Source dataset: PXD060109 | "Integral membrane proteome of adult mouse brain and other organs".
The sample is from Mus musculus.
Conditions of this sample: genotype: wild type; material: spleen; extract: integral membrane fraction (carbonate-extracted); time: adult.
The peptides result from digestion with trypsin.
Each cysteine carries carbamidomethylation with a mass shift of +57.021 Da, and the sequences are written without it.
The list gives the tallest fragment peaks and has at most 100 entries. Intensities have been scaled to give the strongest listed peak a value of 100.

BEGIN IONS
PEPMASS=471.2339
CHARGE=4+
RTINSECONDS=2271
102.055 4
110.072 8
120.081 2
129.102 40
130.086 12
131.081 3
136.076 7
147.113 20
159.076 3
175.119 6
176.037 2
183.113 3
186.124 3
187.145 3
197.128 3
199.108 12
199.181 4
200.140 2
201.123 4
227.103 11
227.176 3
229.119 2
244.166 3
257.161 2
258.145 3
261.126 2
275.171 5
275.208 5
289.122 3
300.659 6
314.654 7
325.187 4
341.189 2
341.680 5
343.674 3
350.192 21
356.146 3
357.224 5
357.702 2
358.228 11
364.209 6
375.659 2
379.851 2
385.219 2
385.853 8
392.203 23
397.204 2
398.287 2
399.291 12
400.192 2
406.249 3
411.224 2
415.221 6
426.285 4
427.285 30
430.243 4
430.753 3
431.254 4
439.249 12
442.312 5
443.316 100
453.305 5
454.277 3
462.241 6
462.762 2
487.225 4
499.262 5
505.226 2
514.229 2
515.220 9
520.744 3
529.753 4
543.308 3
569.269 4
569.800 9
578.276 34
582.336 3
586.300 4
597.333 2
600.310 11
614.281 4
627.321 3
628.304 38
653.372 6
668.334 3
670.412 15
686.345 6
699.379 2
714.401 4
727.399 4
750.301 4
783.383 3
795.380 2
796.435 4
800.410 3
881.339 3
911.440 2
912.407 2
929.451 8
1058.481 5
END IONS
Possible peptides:
1. IDRNEVPEEQEHMKK, confident
Formula: C78H128N24O28S
Precursor mass error: +0.8 ppm
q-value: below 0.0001
Stretches of unproven order: I1-D2, Q10-E11
Fragment assignments: Imm-E (102.06), Imm-H (110.07), y1-H2O (129.10), y1-NH3 (130.09), y1 (147.11), a2 (201.12), b2 (229.12), y2 (275.21), b5^2+ (314.65), int PEE (356.15), a3 (357.22), b3 (385.22), y9^3+ (385.85), int HMK (397.20), int RNE (400.19), y3 (406.25), b4 (499.26), int DRNE (515.22), y8-H2O^2+ (520.74), y8^2+ (529.75), y4 (543.31), y9-H2O^2+ (569.27), y9^2+ (578.28), a5 (600.31), b5 (628.30), int PEEQEH (750.30), y6-NH3 (783.38), y6 (800.41), y7-H2O (911.44), y7 (929.45)